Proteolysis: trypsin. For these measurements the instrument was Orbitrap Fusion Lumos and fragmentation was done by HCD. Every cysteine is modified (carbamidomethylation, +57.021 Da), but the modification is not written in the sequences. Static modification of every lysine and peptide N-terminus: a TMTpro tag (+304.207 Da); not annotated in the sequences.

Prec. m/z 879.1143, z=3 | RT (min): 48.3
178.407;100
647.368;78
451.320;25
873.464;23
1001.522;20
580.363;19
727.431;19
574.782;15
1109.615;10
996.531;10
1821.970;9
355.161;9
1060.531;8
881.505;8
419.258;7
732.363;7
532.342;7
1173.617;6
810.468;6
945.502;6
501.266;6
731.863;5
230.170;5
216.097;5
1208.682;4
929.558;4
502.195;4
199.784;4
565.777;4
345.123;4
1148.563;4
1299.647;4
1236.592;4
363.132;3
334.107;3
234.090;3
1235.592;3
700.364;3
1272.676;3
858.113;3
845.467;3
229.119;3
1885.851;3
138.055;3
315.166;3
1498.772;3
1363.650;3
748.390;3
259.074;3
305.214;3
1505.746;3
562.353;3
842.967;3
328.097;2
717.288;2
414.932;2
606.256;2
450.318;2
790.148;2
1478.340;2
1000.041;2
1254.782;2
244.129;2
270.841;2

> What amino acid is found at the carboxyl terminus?
It is lysine (K).

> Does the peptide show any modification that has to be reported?
Yes, list oxidation on M7 and oxidation on M14.

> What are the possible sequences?
NLDPEQM(ox)SQVLDAM(ox)FEK
Reliability: 0.99

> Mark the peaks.
y1 at 451.320, y2 at 580.363, y3 at 727.431, y5 at 945.502, y6 at 1060.531, y7 at 1173.617, y8 at 1272.676, b1 at 419.258, b2 at 532.342, b3 at 647.368, b5 at 873.464, b6 at 1001.522, b7 at 1148.563, b8 at 1235.592, b9 at 1363.650, y2-H2O at 562.353, y4-CH4SO at 810.468, y5-CH4SO at 881.505, y6-CH4SO at 996.531, y7-CH4SO at 1109.615, y8-CH4SO at 1208.682, b9-CH4SO at 1299.647, a5 at 845.467, int SQ at 216.097, int LD at 229.119, int SQV at 315.166, int DAM(ox) at 334.107, int QM(ox)S-H2O at 345.123, int PEQ at 355.161, int QM(ox)S at 363.132, int PEQM(ox) at 502.195, int PEQM(ox)SQ at 717.288, cleaved tag at 305.214, b8 M+1 at 1236.592

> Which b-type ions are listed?
b1, b2, b3, b5, b6, b7, b8 and b9.

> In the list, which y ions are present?
y1, y2, y3, y5, y6, y7 and y8.

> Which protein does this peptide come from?
cAMP-dependent protein kinase type II-beta regulatory subunit (PRKAR2B, P31323), residues 157 to 173.

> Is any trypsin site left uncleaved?
No.